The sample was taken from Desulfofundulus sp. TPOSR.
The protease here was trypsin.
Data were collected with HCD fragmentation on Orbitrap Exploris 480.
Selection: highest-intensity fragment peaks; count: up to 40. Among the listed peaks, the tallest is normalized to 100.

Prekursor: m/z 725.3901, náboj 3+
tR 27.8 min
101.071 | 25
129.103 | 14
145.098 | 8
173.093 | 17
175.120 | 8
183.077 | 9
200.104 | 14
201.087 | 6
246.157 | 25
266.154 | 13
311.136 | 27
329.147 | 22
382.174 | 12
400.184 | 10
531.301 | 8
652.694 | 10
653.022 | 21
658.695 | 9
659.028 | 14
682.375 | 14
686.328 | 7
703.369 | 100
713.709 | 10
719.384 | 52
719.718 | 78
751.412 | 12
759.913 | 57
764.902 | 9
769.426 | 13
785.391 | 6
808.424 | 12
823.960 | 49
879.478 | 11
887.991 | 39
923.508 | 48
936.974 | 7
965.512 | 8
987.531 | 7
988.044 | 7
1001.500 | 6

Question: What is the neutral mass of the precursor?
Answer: From (m/z − 1.00728) × 3 we get 2173.148 Da.

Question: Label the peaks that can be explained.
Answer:
101.071: imm. Q
173.093: a2
175.120: y1
183.077: b2-H2O
200.104: internal-AQ
201.087: b2
246.157: y2
266.154: y4 2+
311.136: b3-H2O
329.147: b3
382.174: b4-H2O
400.184: b4
531.301: y4
658.695: y17 3+
659.028: y17 3+ M+1
682.375: y18 3+
686.328: y6-NH3
703.369: y12 2+
719.384: precursor-H2O 3+
719.718: precursor-NH3 3+
751.412: b7-H2O
759.913: y13 2+
769.426: b7
785.391: y7-NH3
823.960: y14 2+
879.478: y15-NH3 2+
887.991: y15 2+
923.508: y16 2+
987.531: y17 2+

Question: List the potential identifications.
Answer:
1. EAQAQKIPYMLVVGDREAR	high